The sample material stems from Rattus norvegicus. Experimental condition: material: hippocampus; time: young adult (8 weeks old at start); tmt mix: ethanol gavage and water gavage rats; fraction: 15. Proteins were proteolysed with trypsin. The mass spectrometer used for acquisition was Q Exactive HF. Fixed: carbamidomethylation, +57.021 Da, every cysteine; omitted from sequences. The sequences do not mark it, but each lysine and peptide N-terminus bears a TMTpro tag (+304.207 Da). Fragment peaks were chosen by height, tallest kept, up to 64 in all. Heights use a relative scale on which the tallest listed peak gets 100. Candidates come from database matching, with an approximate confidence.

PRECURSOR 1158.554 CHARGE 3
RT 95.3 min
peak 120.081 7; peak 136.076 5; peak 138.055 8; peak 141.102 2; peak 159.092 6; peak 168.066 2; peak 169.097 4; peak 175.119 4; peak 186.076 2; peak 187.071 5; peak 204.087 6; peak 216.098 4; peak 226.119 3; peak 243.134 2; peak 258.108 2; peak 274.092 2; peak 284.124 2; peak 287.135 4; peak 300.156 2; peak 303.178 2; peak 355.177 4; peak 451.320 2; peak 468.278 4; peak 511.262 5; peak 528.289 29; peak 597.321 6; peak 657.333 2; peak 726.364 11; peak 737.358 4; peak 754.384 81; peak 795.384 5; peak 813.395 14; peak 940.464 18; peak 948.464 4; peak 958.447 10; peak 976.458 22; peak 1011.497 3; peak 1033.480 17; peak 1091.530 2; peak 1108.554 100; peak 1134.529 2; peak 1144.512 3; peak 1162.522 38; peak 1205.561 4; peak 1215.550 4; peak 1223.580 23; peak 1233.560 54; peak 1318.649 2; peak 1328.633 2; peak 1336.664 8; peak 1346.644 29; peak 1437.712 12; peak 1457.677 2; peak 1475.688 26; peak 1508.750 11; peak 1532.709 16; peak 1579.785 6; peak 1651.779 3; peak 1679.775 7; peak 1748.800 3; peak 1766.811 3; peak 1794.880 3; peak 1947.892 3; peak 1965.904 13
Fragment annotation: {"175.119": "y1 +R", "303.178": "y2 +Q", "528.289": "y4 +PQ", "657.333": "y5 +E", "754.384": "y6 +P", "940.464": "y7 +W", "1011.497": "y8 +A", "1108.554": "y9 +P", "1223.580": "y10 +D", "1336.664": "y11 +L", "1437.712": "y12 +T", "1508.750": "y13 +A", "1579.785": "y14 +A", "1794.880": "y16 +SQ", "468.278": "b1 +Y", "597.321": "b2 +E", "726.364": "b3 +E", "813.395": "b4 +S", "976.458": "b5 +Y", "1033.480": "b6 +G", "1162.522": "b7 +E", "1233.560": "b8 +A", "1346.644": "b9 +L", "1475.688": "b10 +E", "1532.709": "b11 +G", "1679.775": "b12 +F", "1766.811": "b13 +S", "1965.904": "b15 +QA", "511.262": "y4-17", "737.358": "y6-17", "1091.530": "y9-17", "1205.561": "y10-18", "1318.649": "y11-18", "795.384": "b4-18", "958.447": "b5-18", "1144.512": "b7-18", "1215.550": "b8-18", "1328.633": "b9-18", "1457.677": "b10-18", "1748.800": "b13-18", "1947.892": "b15-18", "948.464": "a5", "1134.529": "a7", "1651.779": "a12", "141.102": "int(PA-28)", "169.097": "int(PA)", "187.071": "int(GE)", "216.098": "int(SQ)", "226.119": "int(PQ)", "243.134": "int(LE)", "258.108": "int(GEA)", "284.124": "int(DPA)", "287.135": "int(SQA)", "300.156": "int(LEG)", "355.177": "int(PAW)", "120.081": "imm F", "136.076": "imm Y", "159.092": "imm W"}
Top candidate: YEESYGEALEGFSQAATLDPAWPEPQQR (very high)
Modified residues: only the fixed ones | Elemental formula: C149[13C]7H226N36[15N]2O52 | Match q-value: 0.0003 | From protein: Tetratricopeptide repeat protein 5 (Ttc5, Q5BK48) | Species: Rattus norvegicus | Measured neutral mass: 3472.640 Da | Order not fixed by the main ion series: P25-Q26